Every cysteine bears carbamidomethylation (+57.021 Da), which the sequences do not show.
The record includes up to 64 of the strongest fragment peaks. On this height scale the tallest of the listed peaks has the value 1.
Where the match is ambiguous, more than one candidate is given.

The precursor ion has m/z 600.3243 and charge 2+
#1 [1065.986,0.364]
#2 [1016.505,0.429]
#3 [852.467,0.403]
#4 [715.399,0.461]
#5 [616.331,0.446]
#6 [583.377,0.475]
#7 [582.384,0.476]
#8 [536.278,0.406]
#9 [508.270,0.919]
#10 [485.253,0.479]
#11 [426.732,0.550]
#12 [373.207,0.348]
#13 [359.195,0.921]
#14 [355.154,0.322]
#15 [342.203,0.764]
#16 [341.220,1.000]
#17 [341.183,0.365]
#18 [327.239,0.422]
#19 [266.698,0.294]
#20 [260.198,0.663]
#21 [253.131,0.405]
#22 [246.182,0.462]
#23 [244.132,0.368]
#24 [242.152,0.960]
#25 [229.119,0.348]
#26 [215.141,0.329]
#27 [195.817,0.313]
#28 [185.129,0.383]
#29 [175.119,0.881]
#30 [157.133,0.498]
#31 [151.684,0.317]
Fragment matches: 359.195 [y3]; 616.331 [y5]; 715.399 [y6]; 852.467 [y7]; 426.732 [y7(2+)]; 508.270 [y8(2+)]; 185.129 [b2]; 485.253 [b4]; 244.132 [y2-18]; 341.183 [y3-18]; 157.133 [a2]
Best match: ALYHVEKPDK, very high
Mods: none
Mass error: -0.5 ppm
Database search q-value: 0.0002
Protein match: Valine--tRNA ligase (valS, O67411)
Precursor neutral mass: 1198.634 Da
Residues whose order the peaks leave open: A1-L2, E6-K7, P8-K10

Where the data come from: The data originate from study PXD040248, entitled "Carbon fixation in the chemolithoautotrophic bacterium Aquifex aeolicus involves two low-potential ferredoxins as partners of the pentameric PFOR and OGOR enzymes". Organism(s): Aquifex aeolicus. Recorded for this sample: strain: VF5; material: cells; medium: SME mineral medium with thiosulfate under H2/CO2; time: late exponential phase; extract: total protein extract (5% SDS), S-Trap digestion. Peptides were generated by digestion with trypsin. Acquisition details: instrument Q Exactive, fragmentation HCD.